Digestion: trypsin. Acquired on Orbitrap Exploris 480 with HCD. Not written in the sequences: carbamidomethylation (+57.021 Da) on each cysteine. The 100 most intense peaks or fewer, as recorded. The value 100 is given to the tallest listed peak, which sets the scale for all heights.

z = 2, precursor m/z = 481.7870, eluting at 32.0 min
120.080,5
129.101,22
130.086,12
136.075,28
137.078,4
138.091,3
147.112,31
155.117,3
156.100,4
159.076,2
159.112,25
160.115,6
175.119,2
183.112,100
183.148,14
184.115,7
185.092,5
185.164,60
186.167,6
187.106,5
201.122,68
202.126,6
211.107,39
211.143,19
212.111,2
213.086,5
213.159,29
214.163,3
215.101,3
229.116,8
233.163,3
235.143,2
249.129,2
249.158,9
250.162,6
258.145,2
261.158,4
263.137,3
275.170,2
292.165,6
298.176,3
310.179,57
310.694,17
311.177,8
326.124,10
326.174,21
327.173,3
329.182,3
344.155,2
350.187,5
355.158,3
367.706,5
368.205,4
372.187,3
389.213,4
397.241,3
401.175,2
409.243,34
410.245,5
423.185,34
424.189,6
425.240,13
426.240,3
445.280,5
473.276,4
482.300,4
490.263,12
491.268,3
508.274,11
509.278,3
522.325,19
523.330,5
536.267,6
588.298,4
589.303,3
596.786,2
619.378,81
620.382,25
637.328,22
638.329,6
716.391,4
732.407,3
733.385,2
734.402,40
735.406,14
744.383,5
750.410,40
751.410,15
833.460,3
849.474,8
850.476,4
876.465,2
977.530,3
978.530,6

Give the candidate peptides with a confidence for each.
{"IVIFTNQK": 0.99}

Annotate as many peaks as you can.
185.164  a(2)
750.410  y(6)
147.112  y(1)
213.159  b(2)
129.101  y(1)-H2O
637.328  y(5)
751.410  y(6) 13C
425.240  y(7) 2+
130.086  y(1)-NH3
490.263  y(4)
849.474  y(7)
638.329  y(5) 13C
186.167  a(2) 13C
120.080  imm(F)
850.476  y(7) 13C
389.213  y(3)
473.276  parent-NH3 2+
491.268  y(4) 13C
214.163  b(2) 13C
732.407  y(6)-H2O
372.187  y(3)-NH3
258.145  y(2)-NH3
275.170  y(2)
733.385  y(6)-NH3
344.155  int. TNQ

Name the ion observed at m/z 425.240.
mz=425.240; ion=y(7) 2+; description=the last 7 residues (VIFTNQK), charge 2+